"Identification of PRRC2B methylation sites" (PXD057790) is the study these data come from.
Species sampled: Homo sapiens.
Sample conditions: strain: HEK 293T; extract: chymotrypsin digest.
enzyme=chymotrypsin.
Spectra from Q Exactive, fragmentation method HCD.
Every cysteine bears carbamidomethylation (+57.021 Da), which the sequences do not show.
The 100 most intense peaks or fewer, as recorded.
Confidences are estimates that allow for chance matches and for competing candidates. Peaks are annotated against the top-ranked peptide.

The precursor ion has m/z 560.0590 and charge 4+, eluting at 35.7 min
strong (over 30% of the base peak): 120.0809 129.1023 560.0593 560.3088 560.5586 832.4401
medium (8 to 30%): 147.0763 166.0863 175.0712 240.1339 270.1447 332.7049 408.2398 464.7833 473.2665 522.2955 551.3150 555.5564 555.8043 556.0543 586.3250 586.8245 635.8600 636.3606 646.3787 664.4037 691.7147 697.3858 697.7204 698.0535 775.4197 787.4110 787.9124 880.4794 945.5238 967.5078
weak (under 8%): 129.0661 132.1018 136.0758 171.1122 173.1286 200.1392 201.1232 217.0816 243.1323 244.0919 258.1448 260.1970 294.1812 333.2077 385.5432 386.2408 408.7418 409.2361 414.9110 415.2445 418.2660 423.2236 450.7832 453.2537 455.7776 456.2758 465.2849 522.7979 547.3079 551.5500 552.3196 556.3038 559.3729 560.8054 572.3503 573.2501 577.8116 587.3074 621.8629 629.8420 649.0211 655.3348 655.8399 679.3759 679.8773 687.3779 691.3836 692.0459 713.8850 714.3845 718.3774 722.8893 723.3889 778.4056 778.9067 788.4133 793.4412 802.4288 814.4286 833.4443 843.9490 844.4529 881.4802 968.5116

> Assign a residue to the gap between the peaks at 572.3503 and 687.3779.
Here the gap is 115.0276, a match for aspartate (D) with its residue mass of 115.0269.

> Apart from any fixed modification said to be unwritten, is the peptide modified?
Modifications to report: none.

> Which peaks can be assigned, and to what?
y1 +F at 166.09, y2 +K at 294.18, y3 +E at 423.22, y4 +K at 551.32, y5 +I at 664.40, y5^2+ at 332.70, y6 +E at 793.44, y7 +S at 880.48, y8 +S at 967.51, y11^2+ +DQV at 655.33, b2 +IS at 201.12, b5 +RSK at 572.35, b6 +D at 687.38, b7^2+ +K at 408.24, b8^2+ +L at 464.78, b9^2+ +D at 522.30, b10^2+ +Q at 586.33, b11^2+ +V at 635.86, b12^2+ +S at 679.38, b12^3+ at 453.25, b13^2+ +S at 722.89, b14^2+ +E at 787.41, b15^2+ +I at 843.95, b18^3+ +KEK at 691.38, b8-H2O^2+ at 455.78, b10-NH3^2+ at 577.81, b13-H2O^2+ at 713.89, b13-NH3^2+ at 714.38, b14-H2O^2+ at 778.41, a2 at 173.13, prec-H2O^4+ at 555.56, prec-NH3^4+ at 555.80, prec^4+ at 560.06, int. SE at 217.08, int. KE-H2O at 240.13, int. EI at 243.13, int. DQ at 244.09, int. KE at 258.14, int. KEK at 386.24, F immonium at 120.08, y5^2+ iso1 at 333.21, b7^2+ iso1 at 408.74, b8-H2O^2+ iso1 at 456.28, b8^2+ iso1 at 465.28, b9^2+ iso1 at 522.80, y4 iso1 at 552.32, prec-NH3^4+ iso1 at 556.05, prec-NH3^4+ iso2 at 556.30, prec^4+ iso1 at 560.31, prec^4+ iso2 at 560.56, prec^4+ iso3 at 560.81, b10^2+ iso1 at 586.82, b11^2+ iso1 at 636.36, y11^2+ iso1 at 655.84, b12^2+ iso1 at 679.88, b18^3+ iso1 at 691.71, b18^3+ iso2 at 692.05, b13^2+ iso1 at 723.39, b14-H2O^2+ iso1 at 778.91, b14^2+ iso1 at 787.91, b14^2+ iso2 at 788.41, b15^2+ iso1 at 844.45, y7 iso1 at 881.48, y8 iso1 at 968.51

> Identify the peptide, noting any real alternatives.
ISRSKDKLDQVSSEIKEKF (very strong)
Further peaks fit a co-eluting peptide: SSIGEVESAKL (2+), giving y1 at 132.10, b2 at 175.07, y2 at 260.20, y4 at 418.27, y5 at 547.31, y6 at 646.38, y7 at 775.42, y8 at 832.44, y9 at 945.52